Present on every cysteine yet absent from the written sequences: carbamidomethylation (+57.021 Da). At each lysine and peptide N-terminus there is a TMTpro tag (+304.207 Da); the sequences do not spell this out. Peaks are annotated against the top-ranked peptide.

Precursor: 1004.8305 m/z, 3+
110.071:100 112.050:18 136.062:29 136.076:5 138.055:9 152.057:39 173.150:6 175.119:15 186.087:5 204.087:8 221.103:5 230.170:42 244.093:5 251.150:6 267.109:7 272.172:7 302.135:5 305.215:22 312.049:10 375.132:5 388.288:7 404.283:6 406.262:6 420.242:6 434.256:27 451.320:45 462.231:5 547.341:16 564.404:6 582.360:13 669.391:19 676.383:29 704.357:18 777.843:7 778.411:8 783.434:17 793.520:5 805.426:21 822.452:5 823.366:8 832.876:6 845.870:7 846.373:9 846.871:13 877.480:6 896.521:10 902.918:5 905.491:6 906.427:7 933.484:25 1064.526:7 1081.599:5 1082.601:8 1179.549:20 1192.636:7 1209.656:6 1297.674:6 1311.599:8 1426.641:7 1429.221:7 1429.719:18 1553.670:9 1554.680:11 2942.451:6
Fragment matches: immonium H (110.071); int(QG) (186.087); int(NE) (244.093); int(HL) (251.150); int(EH) (267.109); whole tag (305.215); int(QMD) (375.132); a1+ (406.262); b1+ (434.256); y1+ (451.320); b2+ (547.341); y2+ (582.360); y3+ (669.391); b3+ (676.383); y4+ (783.434); b4+ (805.426); b11++ (845.870); b11++ isotope (846.373); b11++ 2nd isotope (846.871); y5+ (896.521); a5+ (905.491); b5+ (933.484); b6+ (1064.526); y7+ (1081.599); b7+ (1179.549); y8-NH3+ (1192.636); y8+ (1209.656); b10+ (1553.670); b10+ isotope (1554.680)
Likeliest peptide: ELEEQMDMNEHLQGQLNSMK
Confidence in the match: confident, 99%
Bond coverage: 16 of 19
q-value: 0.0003
Protein: Cingulin-like protein 1 (CGNL1, Q0VF96)
Location: 1235-1254
Residues whose order the peaks leave open: M8-E10, G14-Q15

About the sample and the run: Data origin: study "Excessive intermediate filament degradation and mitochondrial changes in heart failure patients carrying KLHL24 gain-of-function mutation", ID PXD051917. Sample source (organism): Homo sapiens. Protease used: trypsin. These are HCD spectra acquired on Orbitrap Exploris 480.